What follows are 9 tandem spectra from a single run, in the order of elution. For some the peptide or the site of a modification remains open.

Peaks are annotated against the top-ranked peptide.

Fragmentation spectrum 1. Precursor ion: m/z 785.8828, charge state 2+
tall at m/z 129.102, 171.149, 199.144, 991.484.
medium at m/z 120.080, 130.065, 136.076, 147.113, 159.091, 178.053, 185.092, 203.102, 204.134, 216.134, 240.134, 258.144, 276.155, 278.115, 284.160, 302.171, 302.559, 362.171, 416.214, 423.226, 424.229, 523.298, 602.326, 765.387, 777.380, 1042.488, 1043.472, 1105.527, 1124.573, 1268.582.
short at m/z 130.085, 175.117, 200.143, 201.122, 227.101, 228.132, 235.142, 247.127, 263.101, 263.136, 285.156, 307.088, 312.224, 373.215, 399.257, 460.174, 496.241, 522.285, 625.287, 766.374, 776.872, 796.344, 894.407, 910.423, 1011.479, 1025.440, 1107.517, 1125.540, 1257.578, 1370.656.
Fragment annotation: 175.117 [y1 +R] | 373.215 [y3 +PT] | 602.326 [y6 +GTA] | 765.387 [y7 +Y] | 991.484 [y9 +PE] | 496.241 [y9++] | 1105.527 [y10 +N] | 1268.582 [y11 +Y] | 203.102 [b2 +TT] | 302.171 [b3 +V] | 1025.440 [b9] | 185.092 [b2-H2O] | 284.160 [b3-H2O] | 776.872 [parent-NH3++] | 136.076 [imm Y] | 777.380 [parent-NH3++ 13C]
Leading candidate: TTVYNPEYGTAPTR as its M+1 isotope
Match probability: 99%
Lower-ranked matches: none close
Organism: Tenebrio molitor

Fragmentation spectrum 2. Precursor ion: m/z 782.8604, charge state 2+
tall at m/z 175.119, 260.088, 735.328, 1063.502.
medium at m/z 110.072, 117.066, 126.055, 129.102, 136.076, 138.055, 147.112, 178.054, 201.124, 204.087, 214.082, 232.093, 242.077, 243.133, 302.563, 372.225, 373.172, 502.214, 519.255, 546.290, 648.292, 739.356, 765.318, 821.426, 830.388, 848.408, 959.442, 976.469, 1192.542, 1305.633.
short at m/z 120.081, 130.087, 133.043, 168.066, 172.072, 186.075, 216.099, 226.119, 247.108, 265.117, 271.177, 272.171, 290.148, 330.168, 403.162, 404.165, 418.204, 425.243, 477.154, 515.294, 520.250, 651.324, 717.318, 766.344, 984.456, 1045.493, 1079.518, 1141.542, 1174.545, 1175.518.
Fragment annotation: 175.119 [y1 +R] | 290.148 [y2 +D] | 418.204 [y3 +Q] | 519.255 [y4 +T] | 648.292 [y5 +E] | 735.328 [y6 +S] | 848.408 [y7 +L] | 976.469 [y8 +Q] | 1063.502 [y9 +S] | 1192.542 [y10 +E] | 1305.633 [y11 +L] | 260.088 [b2 +[Carbamidomethyl]-SD] | 373.172 [b3 +L] | 502.214 [b4 +E] | 830.388 [b7 +SQL] | 959.442 [y8-NH3] | 1045.493 [y9-H2O] | 1174.545 [y10-H2O] | 1175.518 [y10-NH3] | 242.077 [b2-H2O] | 117.066 [a1] | 232.093 [a2] | 201.124 [internal LS] | 216.099 [internal SQ] | 243.133 [internal LE] | 330.168 [internal LES]
Leading candidate: [Carbamidomethyl]-SDLESQLSETQDR
Match probability: 70%
Lower-ranked matches: something else - 30%

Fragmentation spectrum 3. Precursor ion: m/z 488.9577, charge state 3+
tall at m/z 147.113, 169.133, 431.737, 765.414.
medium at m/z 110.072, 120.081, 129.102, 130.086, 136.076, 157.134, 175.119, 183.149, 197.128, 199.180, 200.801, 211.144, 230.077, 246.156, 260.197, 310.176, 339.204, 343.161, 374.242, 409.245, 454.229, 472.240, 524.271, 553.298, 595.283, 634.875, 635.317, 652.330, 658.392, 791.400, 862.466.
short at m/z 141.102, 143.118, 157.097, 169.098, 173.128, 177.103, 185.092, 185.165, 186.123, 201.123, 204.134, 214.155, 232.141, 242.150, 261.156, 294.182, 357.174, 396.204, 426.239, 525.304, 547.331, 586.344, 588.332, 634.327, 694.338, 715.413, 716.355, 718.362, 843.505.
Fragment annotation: 147.113 [y1 +K] | 658.392 [y6] | 843.505 [y7 +K[Carbamidomethyl]] | 634.875 [y11++] | 197.128 [b2 +PV] | 294.182 [b3 +P] | 586.344 [b11++] | 129.102 [y1-H2O] | 130.086 [y1-NH3] | 169.133 [a2] | 120.081 [imm F]
Leading candidate: PVPSLQK[Carbamidomethyl]PAPVFK
Match probability: 65%
Lower-ranked matches: something else - 35%

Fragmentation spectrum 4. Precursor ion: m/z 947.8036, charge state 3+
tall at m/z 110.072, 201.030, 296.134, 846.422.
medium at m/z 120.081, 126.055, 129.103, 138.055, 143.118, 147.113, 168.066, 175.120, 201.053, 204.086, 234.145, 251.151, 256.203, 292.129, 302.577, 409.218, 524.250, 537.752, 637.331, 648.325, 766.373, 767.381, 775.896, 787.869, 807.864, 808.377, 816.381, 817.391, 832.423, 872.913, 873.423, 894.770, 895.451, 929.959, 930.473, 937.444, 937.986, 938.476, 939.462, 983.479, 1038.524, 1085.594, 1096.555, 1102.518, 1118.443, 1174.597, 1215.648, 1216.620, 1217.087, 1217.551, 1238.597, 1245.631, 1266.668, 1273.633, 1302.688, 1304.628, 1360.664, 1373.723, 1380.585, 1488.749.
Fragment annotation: 147.113 [y1 +K] | 234.145 [y2 +S] | 648.325 [y6] | 846.422 [y8 +PT] | 983.479 [y9 +H] | 1096.555 [y10 +L] | 1266.668 [y12 +GI] | 1102.518 [y21++] | 894.770 [y25+++] | 296.134 [b3 +TGH] | 409.218 [b4 +L] | 524.250 [b5 +D] | 637.331 [b6 +L] | 766.373 [b7 +E] | 937.444 [b9 +NG] | 537.752 [b10++ +H] | 787.869 [b15++] | 816.381 [b16++ +G] | 872.913 [b17++ +I] | 129.103 [y1-H2O] | 807.864 [b16-NH3++] | 110.072 [imm H] | 767.381 [b7 13C]
Leading candidate: TGHLDLENGHVDQSAGILHPTGEIDSK as its M+1 isotope
Match probability: 99%
Lower-ranked matches: none close
Organism: Tenebrio molitor

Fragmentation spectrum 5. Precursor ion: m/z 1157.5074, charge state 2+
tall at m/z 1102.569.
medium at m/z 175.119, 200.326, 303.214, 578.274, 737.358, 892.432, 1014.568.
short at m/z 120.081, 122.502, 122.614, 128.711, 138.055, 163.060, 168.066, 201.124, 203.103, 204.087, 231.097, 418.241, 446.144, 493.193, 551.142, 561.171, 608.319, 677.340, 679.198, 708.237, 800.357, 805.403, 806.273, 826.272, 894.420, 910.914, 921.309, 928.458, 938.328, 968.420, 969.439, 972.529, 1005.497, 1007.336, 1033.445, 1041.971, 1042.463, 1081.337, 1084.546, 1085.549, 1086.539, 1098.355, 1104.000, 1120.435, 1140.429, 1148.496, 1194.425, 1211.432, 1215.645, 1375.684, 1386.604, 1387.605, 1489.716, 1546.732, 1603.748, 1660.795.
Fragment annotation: 175.119 [y1 +R] | 303.214 [y2 +K] | 418.241 [y3 +D] | 578.274 [y4 +C[Carbamidomethyl]] | 677.340 [y5 +V] | 805.403 [y6 +Q] | 892.432 [y7 +S] | 1005.497 [y8 +L] | 1102.569 [y9 +P] | 1215.645 [y10 +I] | 608.319 [y10++] | 1375.684 [y11 +C[Carbamidomethyl]] | 1489.716 [y12 +N] | 1546.732 [y13 +G] | 1603.748 [y14 +G] | 1660.795 [y15 +G] | 910.914 [y16++ +C[Carbamidomethyl]] | 968.420 [y17++ +D] | 1041.971 [y18++ +F] | 231.097 [b2 +TE] | 493.193 [b4 +FD] | 938.328 [b9] | 1098.355 [b10 +C[Carbamidomethyl]] | 1211.432 [b11 +I] | 1084.546 [y9-H2O] | 1085.549 [y9-NH3] | 1033.445 [y18-NH3++] | 806.273 [b8-H2O] | 921.309 [b9-NH3] | 1081.337 [b10-NH3] | 1194.425 [b11-NH3] | 203.103 [a2] | 1148.496 [parent-NH3++] | 201.124 [internal LS] | 120.081 [imm F]
Leading candidate: TEFDC[Carbamidomethyl]GGGNC[Carbamidomethyl]IPLSQVC[Carbamidomethyl]DKR as its M+1 isotope
Match probability: 99%
Lower-ranked matches: none close
Organism: Tenebrio molitor

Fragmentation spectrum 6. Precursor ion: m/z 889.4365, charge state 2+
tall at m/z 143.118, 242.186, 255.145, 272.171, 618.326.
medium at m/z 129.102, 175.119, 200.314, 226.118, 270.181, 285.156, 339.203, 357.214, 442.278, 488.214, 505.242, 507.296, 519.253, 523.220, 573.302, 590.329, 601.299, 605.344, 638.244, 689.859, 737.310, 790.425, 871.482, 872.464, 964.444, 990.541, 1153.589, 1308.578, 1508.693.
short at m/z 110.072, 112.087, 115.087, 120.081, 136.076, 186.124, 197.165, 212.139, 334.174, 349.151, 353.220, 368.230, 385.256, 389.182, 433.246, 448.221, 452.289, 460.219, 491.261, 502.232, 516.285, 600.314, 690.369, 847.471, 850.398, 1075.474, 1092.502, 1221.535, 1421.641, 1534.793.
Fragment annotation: 523.220 [y4] | 638.244 [y5 +D] | 737.310 [y6 +V] | 850.398 [y7 +L] | 964.444 [y8 +N] | 1092.502 [y9 +Q] | 1221.535 [y10 +E] | 1308.578 [y11 +S] | 1421.641 [y12 +L] | 1508.693 [y13 +S] | 270.181 [b2 +[Carbamidomethyl]-LV] | 357.214 [b3 +S] | 129.102 [y1-H2O] | 1075.474 [y9-NH3] | 339.203 [b3-H2O] | 452.289 [b4-H2O] | 143.118 [a1] | 242.186 [a2] | 488.214 [internal LVDC[Carbamidomethyl]]
Leading candidate: [Carbamidomethyl]-LVSLSEQNLVDC[Carbamidomethyl]SEK
Match probability: 70%
Lower-ranked matches: something else - 30%

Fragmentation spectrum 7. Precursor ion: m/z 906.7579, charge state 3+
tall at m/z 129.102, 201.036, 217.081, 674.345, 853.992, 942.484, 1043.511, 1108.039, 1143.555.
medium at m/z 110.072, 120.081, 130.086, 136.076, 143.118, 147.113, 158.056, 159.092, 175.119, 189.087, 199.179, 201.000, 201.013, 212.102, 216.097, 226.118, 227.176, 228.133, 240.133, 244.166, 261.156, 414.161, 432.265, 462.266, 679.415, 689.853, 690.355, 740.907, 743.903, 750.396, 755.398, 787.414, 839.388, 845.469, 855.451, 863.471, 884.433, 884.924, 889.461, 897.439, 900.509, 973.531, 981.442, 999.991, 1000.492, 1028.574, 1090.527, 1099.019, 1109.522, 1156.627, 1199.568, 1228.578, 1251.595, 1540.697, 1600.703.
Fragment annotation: 175.119 [y1 +R] | 755.398 [y12++] | 855.451 [y14++ +SI] | 942.484 [y16++ +SS] | 999.991 [y17++ +D] | 1043.511 [y18++ +S] | 1108.039 [y19++ +E] | 1143.555 [y20++ +A] | 217.081 [b2 +SE] | 414.161 [b4-H2O] | 189.087 [a2] | 136.076 [imm Y] | 1000.492 [y17++ 13C]
Leading candidate: SESQAESDSSSIVYQLSYRPEQAR as its M+1 isotope
Match probability: 85%
Lower-ranked matches: something else - 15%
Organism: Tenebrio molitor

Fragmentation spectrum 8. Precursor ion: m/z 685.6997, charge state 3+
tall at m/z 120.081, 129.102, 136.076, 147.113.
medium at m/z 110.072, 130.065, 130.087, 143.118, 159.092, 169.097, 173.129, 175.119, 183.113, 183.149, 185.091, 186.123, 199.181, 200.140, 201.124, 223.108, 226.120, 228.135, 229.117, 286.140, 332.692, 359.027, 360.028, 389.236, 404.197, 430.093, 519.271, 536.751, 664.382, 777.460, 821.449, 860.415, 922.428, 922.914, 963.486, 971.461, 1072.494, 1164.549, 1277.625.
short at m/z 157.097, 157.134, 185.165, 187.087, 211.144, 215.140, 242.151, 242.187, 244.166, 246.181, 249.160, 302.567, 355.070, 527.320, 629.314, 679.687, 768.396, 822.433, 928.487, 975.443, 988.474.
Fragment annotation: 147.113 [y1 +K] | 519.271 [y3 +WW] | 963.486 [y7] | 1164.549 [y9 +NS] | 1277.625 [y10 +L] | 186.123 [b2 +KG] | 527.320 [b5 +DLL] | 664.382 [b6 +H] | 332.692 [b6++] | 777.460 [b7 +L] | 389.236 [b7++] | 129.102 [y1-H2O] | 130.087 [y1-NH3] | 169.097 [b2-NH3] | 679.687 [parent-NH3+++] | 286.140 [internal GDL] | 110.072 [imm H] | 159.092 [imm W]
Leading candidate: KGDLLHLLNSSNKDWWK as its M+1 isotope
Match probability: 99%
Lower-ranked matches: none close
Organism: Tenebrio molitor

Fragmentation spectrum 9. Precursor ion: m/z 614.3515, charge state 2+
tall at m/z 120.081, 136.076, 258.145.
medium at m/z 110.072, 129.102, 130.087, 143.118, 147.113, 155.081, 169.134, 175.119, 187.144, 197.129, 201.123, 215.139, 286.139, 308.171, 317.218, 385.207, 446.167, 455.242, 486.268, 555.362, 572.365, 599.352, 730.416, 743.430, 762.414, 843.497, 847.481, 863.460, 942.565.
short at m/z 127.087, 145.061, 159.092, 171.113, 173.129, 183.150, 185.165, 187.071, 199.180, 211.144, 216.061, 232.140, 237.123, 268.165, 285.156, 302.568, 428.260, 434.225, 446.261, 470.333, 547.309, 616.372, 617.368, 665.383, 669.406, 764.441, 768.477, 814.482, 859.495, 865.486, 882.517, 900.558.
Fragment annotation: 147.113 [y1 +K] | 317.218 [y3 +GL] | 446.261 [y4 +E] | 616.372 [y6 +GI] | 730.416 [y7 +N] | 843.497 [y8 +I] | 942.565 [y9 +V] | 286.139 [b2 +[Carbamidomethyl]-DL] | 385.207 [b3 +V] | 129.102 [y1-H2O] | 130.087 [y1-NH3] | 145.061 [a1] | 258.145 [a2] | 285.156 [internal ING]
Leading candidate: [Carbamidomethyl]-DLVINGIEGLK
Match probability: 45%
Lower-ranked matches: D[Carbamidomethyl]LVINGIEGLK - 25%; something else - 30%

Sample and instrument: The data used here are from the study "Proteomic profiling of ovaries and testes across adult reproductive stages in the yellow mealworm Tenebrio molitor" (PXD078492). Origin (species): Tenebrio molitor. Gonad proteins digested to peptides; EASY-nLC 1200 with C18 trap and 15 cm analytical column, 120-min gradient, Q Exactive HF, data-dependent acquisition. Experimental condition: material: ovary; time: 1 days post-eclosion. Protease: trypsin. Acquired on Q Exactive HF with HCD.